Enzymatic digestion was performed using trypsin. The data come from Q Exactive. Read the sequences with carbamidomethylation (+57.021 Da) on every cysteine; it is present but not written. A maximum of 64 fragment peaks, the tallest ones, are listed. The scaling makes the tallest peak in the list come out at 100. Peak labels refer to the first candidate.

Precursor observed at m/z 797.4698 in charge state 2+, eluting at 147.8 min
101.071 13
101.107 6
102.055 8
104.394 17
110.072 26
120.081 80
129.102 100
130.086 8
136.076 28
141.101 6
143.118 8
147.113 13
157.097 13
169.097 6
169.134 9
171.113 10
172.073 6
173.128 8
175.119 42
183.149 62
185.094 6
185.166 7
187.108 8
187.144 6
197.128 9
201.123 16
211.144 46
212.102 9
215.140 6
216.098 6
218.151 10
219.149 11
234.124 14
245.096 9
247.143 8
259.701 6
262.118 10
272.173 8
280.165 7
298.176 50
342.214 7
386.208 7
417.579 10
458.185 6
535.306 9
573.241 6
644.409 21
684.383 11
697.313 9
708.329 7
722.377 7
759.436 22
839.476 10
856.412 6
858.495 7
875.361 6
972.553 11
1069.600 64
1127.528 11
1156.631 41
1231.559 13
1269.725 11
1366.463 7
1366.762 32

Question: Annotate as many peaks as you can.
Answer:
m/z 175.12: y1+ +R
m/z 644.41: y6+
m/z 759.44: y7+ +D
m/z 858.50: y8+ +V
m/z 972.55: y9+ +N
m/z 1069.60: y10+ +P
m/z 535.31: y10++
m/z 1156.63: y11+ +S
m/z 1269.73: y12+ +L
m/z 1366.76: y13+ +P
m/z 342.21: y3-NH3+
m/z 211.14: b2-NH3+
m/z 101.11: a1+
m/z 280.17: internal PLS-H2O
m/z 298.18: internal PLS

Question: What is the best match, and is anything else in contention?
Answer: KVPLSPNVDATILAR
Conf.: 0.99
Competing matches: n/a

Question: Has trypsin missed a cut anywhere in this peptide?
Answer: Yes: after K1 (1 in all).

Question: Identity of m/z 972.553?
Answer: m/z 972.553 is labelled y9+, which refers to the last 9 residues (NVDATILAR), charge 1+.